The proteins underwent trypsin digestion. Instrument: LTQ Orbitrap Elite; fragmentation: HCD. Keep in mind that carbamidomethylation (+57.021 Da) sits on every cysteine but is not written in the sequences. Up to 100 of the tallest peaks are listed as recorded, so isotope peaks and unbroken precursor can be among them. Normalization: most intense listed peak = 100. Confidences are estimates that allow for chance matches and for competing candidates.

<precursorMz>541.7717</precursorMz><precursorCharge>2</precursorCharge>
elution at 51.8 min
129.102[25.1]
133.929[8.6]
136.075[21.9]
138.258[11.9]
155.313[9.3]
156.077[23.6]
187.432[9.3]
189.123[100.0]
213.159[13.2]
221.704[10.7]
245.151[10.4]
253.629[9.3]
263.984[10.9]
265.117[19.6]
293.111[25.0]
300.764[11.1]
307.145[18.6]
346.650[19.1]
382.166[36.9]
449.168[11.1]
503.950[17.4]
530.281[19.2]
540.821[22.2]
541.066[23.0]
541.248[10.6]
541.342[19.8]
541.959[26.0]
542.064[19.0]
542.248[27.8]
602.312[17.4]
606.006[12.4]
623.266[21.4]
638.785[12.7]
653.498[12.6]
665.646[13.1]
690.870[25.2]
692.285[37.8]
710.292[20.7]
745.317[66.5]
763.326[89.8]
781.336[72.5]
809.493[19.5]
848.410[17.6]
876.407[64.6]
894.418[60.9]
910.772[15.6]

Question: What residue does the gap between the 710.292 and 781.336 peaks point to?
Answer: Observed difference: 71.044. Matching residue: alanine (A). Residue mass: 71.037.

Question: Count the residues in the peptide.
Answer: Length: 11 residues.

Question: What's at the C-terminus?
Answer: Alanine (A).

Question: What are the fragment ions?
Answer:
  189.123 y2 +VA
  293.111 b2 +YE
  623.266 b6
  710.292 b7 +S
  781.336 b8 +A
  894.418 b9 +L
  692.285 b7-H2O
  763.326 b8-H2O
  876.407 b9-H2O
  265.117 a2
  213.159 int LV
  136.075 imm Y

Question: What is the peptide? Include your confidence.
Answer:
#1 YESATASALVA 99%